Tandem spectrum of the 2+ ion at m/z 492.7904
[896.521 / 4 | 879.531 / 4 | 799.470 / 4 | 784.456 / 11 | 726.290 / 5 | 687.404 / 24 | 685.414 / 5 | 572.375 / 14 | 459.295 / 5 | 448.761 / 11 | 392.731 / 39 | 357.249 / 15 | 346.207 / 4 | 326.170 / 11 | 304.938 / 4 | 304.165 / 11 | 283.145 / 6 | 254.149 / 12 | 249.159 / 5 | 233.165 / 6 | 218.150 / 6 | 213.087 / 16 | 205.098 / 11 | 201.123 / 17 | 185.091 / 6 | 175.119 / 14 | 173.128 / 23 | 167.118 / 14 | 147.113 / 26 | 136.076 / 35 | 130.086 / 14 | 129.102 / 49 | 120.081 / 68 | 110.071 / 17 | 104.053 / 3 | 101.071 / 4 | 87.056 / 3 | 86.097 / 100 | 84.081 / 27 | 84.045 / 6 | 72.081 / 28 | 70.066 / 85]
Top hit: LSPDLLQAK (99%)
PTMs: none
Monoisotopic mass: 983.5651 Da
Error: +1.1 ppm
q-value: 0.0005
Source protein: Calx-beta domain-containing protein (DPMN_033043, A0A9D4M330)
Neutral mass: 983.566 Da
Residues whose order the peaks leave open: L1-S2
Annotation:
- 147.113: y1
- 218.150: y2
- 346.207: y3
- 459.295: y4
- 572.375: y5
- 687.404: y6
- 784.456: y7
- 392.731: y7^2
- 201.123: b2
- 129.102: y1-H2O
- 130.086: y1-NH3
- 173.128: a2
- 185.091: internal SP
- 213.087: internal PD
- 326.170: internal PDL
- 70.066: imm(P)
- 84.045: imm(Q-NH3)
- 84.081: imm(K-NH3)
- 86.097: imm(L/I)
- 101.071: imm(Q)

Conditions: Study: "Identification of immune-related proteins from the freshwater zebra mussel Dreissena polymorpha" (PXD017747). Species sampled: Dreissena polymorpha. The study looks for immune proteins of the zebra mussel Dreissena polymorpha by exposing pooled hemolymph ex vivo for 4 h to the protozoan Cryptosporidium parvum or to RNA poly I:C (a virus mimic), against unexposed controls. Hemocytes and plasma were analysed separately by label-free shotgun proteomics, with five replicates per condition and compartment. The digest was prepared with trypsin. Data were collected on Q Exactive HF.